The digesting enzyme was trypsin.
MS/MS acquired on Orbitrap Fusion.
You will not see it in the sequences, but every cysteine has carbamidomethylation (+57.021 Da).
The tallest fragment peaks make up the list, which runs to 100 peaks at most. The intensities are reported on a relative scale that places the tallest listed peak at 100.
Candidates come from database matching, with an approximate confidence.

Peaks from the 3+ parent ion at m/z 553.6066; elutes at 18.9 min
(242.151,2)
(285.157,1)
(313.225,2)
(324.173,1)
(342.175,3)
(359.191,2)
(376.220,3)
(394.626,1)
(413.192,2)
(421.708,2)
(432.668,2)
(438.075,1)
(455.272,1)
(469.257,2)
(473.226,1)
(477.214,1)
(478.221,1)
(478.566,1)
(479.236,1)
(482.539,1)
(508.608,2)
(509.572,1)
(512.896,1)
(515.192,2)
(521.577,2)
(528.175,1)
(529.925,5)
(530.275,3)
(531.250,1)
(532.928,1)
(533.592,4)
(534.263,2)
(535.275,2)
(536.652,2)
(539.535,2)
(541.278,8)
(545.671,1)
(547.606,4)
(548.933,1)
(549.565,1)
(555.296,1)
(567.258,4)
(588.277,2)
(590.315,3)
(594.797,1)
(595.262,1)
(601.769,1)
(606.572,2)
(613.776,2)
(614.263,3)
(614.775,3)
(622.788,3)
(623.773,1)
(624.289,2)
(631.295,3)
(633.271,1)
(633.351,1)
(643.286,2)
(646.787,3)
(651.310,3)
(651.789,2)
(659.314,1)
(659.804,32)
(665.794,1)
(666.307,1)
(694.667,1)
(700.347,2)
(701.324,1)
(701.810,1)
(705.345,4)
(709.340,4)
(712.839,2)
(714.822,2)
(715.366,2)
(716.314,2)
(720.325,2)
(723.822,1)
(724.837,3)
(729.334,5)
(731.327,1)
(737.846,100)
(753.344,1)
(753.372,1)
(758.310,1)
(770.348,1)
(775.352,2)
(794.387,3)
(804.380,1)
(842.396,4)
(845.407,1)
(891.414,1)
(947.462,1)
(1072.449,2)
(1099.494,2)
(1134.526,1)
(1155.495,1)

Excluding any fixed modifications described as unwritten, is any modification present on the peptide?
Modifications to report: none.

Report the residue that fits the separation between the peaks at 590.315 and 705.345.
The residue matching the gap of 115.030 is aspartate (D), residue mass 115.027.

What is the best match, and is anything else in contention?
AIGVGQYQHDVDQTK (99%)

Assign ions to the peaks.
242.151: b3+
285.157: int VGQ
342.175: int GVGQ
359.191: y3-NH3+
376.220: y3+
413.192: y7-NH3++
421.708: y7++
473.226: y12+++
477.214: y8-NH3++
547.606: precursor-H2O+++
567.258: y9++
590.315: y5+
622.788: y10-NH3++
631.295: y10++
659.804: y11++
700.347: y12-H2O++
705.345: y6+
709.340: y12++
729.334: y13-NH3++
737.846: y13++
794.387: y14++
842.396: y7+